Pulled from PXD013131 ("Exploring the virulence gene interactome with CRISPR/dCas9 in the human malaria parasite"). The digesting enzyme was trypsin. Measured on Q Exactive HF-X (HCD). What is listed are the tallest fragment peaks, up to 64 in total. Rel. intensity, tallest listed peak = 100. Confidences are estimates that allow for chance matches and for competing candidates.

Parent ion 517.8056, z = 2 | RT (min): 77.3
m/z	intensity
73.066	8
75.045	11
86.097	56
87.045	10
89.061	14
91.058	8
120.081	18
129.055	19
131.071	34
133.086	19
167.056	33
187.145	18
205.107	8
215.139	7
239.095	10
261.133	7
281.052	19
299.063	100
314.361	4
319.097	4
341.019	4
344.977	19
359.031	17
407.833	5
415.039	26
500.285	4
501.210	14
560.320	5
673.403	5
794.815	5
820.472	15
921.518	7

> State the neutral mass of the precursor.
1033.597 Da. Working: subtract the proton mass 1.00728 from the m/z, then multiply by 2.

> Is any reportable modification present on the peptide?
No, none.

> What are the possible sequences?
ITFINWLK
Probability correct: 98%
Next best: none

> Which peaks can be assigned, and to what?
imm(L/I) = 86.10; imm(F) = 120.08; a2 = 187.15; y6 = 820.47; y7 = 921.52; b2 = 215.14; y4 = 560.32; y5 = 673.40

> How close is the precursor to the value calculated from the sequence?
Computed m/z 517.8053, giving +0.6 ppm error.